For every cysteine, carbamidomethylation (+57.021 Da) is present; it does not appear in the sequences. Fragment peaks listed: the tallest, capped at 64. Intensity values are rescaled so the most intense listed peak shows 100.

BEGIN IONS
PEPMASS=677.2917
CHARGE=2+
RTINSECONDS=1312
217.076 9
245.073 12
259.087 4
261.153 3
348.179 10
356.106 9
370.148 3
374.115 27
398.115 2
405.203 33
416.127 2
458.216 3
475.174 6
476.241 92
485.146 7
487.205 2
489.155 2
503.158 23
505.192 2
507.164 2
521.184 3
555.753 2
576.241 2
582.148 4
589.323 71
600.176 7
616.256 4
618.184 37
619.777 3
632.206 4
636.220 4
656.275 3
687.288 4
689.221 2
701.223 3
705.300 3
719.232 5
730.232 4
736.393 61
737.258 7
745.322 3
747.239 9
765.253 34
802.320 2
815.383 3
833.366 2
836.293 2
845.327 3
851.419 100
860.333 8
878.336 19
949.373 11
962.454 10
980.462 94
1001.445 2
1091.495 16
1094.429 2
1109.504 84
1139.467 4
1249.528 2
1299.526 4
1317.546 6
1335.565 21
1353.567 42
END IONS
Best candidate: DEEEDFIAGSGGK
Reliability: 0.99
Elemental formula: C56H84N14O25
Theoretical neutral mass: 1352.5732 Da
Cleavages seen: 10 of 12
From protein: Hyaluronan/mRNA-binding protein domain-containing protein (PDIGIT_LOCUS6114, A0A9W4XIP1)
Residues: 216-228
Taxon: Periconia digitata
Measured neutral mass: 1352.569 Da
Explained peaks: 261.153 [y3], 348.179 [y4], 405.203 [y5], 476.241 [y6], 589.323 [y7], 736.393 [y8], 851.419 [y9], 980.462 [y10], 1109.504 [y11], 619.777 [y12^2+], 245.073 [b2], 374.115 [b3], 503.158 [b4], 618.184 [b5], 765.253 [b6], 878.336 [b7], 949.373 [b8], 962.454 [y10-H2O], 1091.495 [y11-H2O], 356.106 [b3-H2O], 485.146 [b4-H2O], 600.176 [b5-H2O], 747.239 [b6-H2O], 860.333 [b7-H2O], 217.076 [a2], 737.258 [a6], 1353.567 [precursor], 521.184 [internal-EEDF]

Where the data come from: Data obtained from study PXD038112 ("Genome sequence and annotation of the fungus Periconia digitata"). The sample is from Periconia digitata. The sample: strain: Y3 (CNCM I-4278); material: mycelium. Protein cleavage by trypsin. Instrument for these spectra: timsTOF Pro.